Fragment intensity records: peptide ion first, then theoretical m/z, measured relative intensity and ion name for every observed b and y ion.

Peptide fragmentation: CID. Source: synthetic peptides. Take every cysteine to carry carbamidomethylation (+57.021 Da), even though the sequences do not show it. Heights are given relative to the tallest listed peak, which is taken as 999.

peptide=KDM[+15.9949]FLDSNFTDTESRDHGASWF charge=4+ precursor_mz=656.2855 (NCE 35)
244.129 14 b2
326.162 50 b5++
352.166 17 y2
383.676 34 b6++
391.165 26 b3
410.175 20 y7++
427.192 65 b7++
439.198 20 y3
484.213 40 b8++
488.225 17 y8++
503.552 8 y13+++
510.235 20 y4
531.741 37 y9++
538.233 140 b4
552.574 117 y14+++
557.747 168 b9++
567.256 33 y5
590.589 115 y15+++
596.263 43 y10++
608.271 96 b10++
619.599 107 y16+++
651.317 4 b5
657.942 1 y17+++
665.785 6 b11++
695.636 54 y18+++
704.300 296 y12++
704.315 296 y6
716.308 35 b12++
728.648 67 b19+++
744.659 39 y19+++
754.824 999 y13++
757.659 97 b20+++
766.344 139 b6
780.830 45 b13++
793.671 47 y20+++
828.358 554 y14++
832.013 65 y21+++
853.376 314 b7
885.379 193 y15++
902.396 124 b15++
928.895 94 y16++
967.419 81 b8
975.443 5 y8
986.409 168 y17++
1028.439 7 b17++
1062.475 5 y9
1092.469 4 b19++
1114.487 16 b9
1116.485 6 y19++
1191.518 2 y10
1215.535 2 b10
1560.652 1 b13
1655.708 1 y14

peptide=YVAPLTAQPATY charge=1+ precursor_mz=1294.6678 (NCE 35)
431.229 7 b4
451.219 87 y4
544.313 43 b5
579.277 120 y5
645.361 52 b6
650.314 15 y6
716.398 83 b7
751.362 52 y7
844.456 999 b8
864.446 6 y8
941.509 47 b9
961.499 654 y9
1012.546 127 b10
1032.536 300 y10
1113.594 690 b11
1131.604 19 y11

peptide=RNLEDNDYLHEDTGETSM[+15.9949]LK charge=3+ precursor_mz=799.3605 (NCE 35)
257.143 4 b4++
260.197 26 y2
271.151 8 b2
298.160 5 y5++
314.656 5 b5++
384.235 17 b3
391.192 23 y7++
407.232 44 y3
429.191 29 b7++
494.264 59 y4
499.229 3 y9++
510.723 39 b8++
513.278 86 b4
567.265 26 b9++
595.312 137 y5
628.305 418 b5
632.280 699 y11++
635.794 433 b10++
688.822 85 y12++
700.315 645 b11++
724.355 59 y6
742.348 34 b6
757.829 666 b12++
770.353 276 y13++
781.376 411 y7
808.353 59 b13++
827.867 60 y14++
836.864 101 b14++
857.375 779 b7
882.424 294 y8
884.888 185 y15++
901.385 403 b15++
995.425 69 b17++
997.451 468 y9
1006.923 9 y17++
1020.438 376 b8
1063.465 128 y18++
1068.942 226 b18++
1120.487 47 y19++
1126.493 617 y10
1133.522 999 b9
1263.552 196 y11
1270.581 31 b10
1376.636 29 y12
1399.624 12 b11
1514.651 9 b12
1539.700 3 y13
1615.698 1 b13
1801.762 1 b15

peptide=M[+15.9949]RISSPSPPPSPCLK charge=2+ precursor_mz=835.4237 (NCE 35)
260.197 22 y2
304.144 16 b2
388.192 3 b7++
417.228 24 b3
420.228 19 y3
448.239 23 y8++
485.245 21 b9++
504.260 57 b4
517.280 336 y4
533.771 23 b10++
540.281 26 y10++
577.287 17 b11++
591.292 139 b5
604.312 36 y5
625.814 20 b12++
627.313 12 y12++
683.855 63 y13++
688.345 33 b6
701.365 111 y6
705.829 53 b13++
762.371 169 b14++
775.377 720 b7
798.418 290 y7
872.429 45 b8
895.471 999 y8
969.482 31 b9
982.503 41 y9
1066.535 14 b10
1079.555 213 y10
1153.567 375 b11
1166.587 77 y11
1250.620 13 b12
1253.620 101 y12
1366.703 115 y13
1410.650 29 b13
1522.805 19 y14
1523.734 51 b14

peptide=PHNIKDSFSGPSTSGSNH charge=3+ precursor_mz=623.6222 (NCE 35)
179.079 3 y3++
235.119 268 b2
251.106 6 y5++
270.120 20 y2
345.146 4 y7++
349.162 48 b3
353.188 37 b6++
357.152 24 y3
393.672 225 y8++
396.704 45 b7++
414.173 92 y4
422.183 108 y9++
462.246 116 b4
465.699 58 y10++
470.238 99 b8++
501.205 202 y5
513.754 133 b9++
539.233 27 y11++
542.265 244 b10++
582.749 136 y12++
590.341 87 b5
590.791 87 b11++
602.253 252 y6
634.307 36 b12++
640.263 6 y13++
684.831 111 b13++
689.285 143 y7
704.310 95 y14++
705.368 67 b6
728.347 123 b14++
756.857 21 b15++
760.852 155 y15++
786.338 350 y8
792.400 49 b7
800.374 84 b16++
817.874 999 y16++
843.359 265 y9
857.395 262 b17++
886.403 85 y17++
930.391 179 y10
939.468 103 b8
1026.500 76 b9
1077.460 13 y11
1083.522 138 b10
1164.492 24 y12
1180.575 1 b11
1267.607 3 b12
1279.519 12 y13
1368.654 1 b13
1407.614 3 y14
1520.698 1 y15

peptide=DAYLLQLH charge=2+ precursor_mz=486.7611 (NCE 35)
156.077 175 y1
187.071 98 b2
255.655 15 y4++
269.161 129 y2
312.197 24 y5++
350.135 488 b3
393.729 247 y6++
397.219 441 y3
429.248 142 y7++
463.219 668 b4
510.303 999 y4
576.303 378 b5
623.388 598 y5
704.361 93 b6
786.451 281 y6
817.445 98 b7
857.488 7 y7

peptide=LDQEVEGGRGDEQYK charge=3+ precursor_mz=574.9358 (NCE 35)
229.118 158 b2
284.142 1 y4++
310.176 16 y2
357.177 82 b3
370.167 3 y6++
438.235 16 y3
448.217 16 y7++
476.728 45 y8++
486.219 96 b4
492.741 2 b9++
505.239 383 y9++
521.252 4 b10++
567.277 66 y4
569.760 35 y10++
578.765 1 b11++
585.288 38 b5
619.294 519 y11++
643.286 7 b12++
682.304 3 y5
683.815 924 y12++
707.316 13 b13++
714.330 36 b6
739.326 689 y6
747.845 999 y13++
771.352 7 b7
788.847 24 b14++
805.358 945 y14++
828.373 3 b8
895.427 1 y7
952.448 1 y8
984.474 1 b9
1009.470 5 y9
1041.496 1 b10
1138.512 1 y10
1237.581 1 y11
1285.566 1 b12
1366.623 1 y12
1413.624 1 b13

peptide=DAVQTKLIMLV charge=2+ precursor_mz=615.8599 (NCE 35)
187.071 10 b2
231.170 69 y2
286.140 30 b3
322.174 1 b6++
362.211 97 y3
378.716 2 b7++
409.264 3 y7++
414.198 17 b4
435.258 13 b8++
473.294 17 y8++
475.295 25 y4
500.778 194 b9++
515.246 27 b5
522.828 33 y9++
557.320 999 b10++
558.346 44 y10++
588.379 61 y5
643.341 41 b6
716.474 30 y6
756.425 76 b7
817.522 42 y7
869.509 254 b8
945.580 58 y8
1000.550 343 b9
1044.649 1 y9
1113.634 33 b10
1115.686 1 y10

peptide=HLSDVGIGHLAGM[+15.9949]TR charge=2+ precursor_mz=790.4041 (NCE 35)
251.150 266 b2
276.167 22 y2
338.182 35 b3
390.206 2 b8++
401.205 9 y7++
423.202 16 y3
429.716 9 y8++
453.209 361 b4
458.735 6 b9++
480.223 190 y4
486.258 20 y9++
515.277 46 b10++
551.261 256 y5
552.278 326 b5
564.303 105 y11++
579.307 95 b12++
609.299 108 b6
621.817 19 y12++
664.345 242 y6
665.333 535 y13++
703.348 16 b14++
722.383 999 b7
779.405 205 b8
801.404 179 y7
858.425 816 y8
916.464 224 b9
971.509 121 y9
1028.531 831 y10
1029.548 484 b10
1100.585 247 b11
1127.599 553 y11
1157.606 63 b12
1242.626 179 y12
1304.642 37 b13
1329.658 888 y13
1405.689 41 b14
1442.742 43 y14

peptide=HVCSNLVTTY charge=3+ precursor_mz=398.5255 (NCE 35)
119.071 3 b2++
182.081 69 y1
199.086 7 b3++
237.135 3 b2
242.602 25 b4++
283.129 4 y2
299.624 9 b5++
384.177 21 y3
456.224 2 b8++
483.245 58 y4
484.197 15 b4
506.748 23 b9++
596.329 999 y5
598.240 46 b5
710.372 17 y6
711.324 3 b6
810.393 1 b7

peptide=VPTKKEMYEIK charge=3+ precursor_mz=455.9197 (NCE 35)
147.113 184 y1
195.123 27 y3++
197.128 92 b2
260.197 278 y2
298.176 165 b3
342.175 197 y5++
342.208 197 b6++
389.239 192 y3
406.697 206 y6++
407.728 248 b7++
426.271 267 b4
470.744 56 y7++
489.260 191 b8++
534.792 158 y8++
552.303 189 y4
553.781 647 b9++
554.366 999 b5
585.315 350 y9++
610.323 236 b10++
683.343 162 y5
683.409 162 b6
812.386 45 y6
814.449 91 b7
1068.576 7 y8
1106.555 6 b9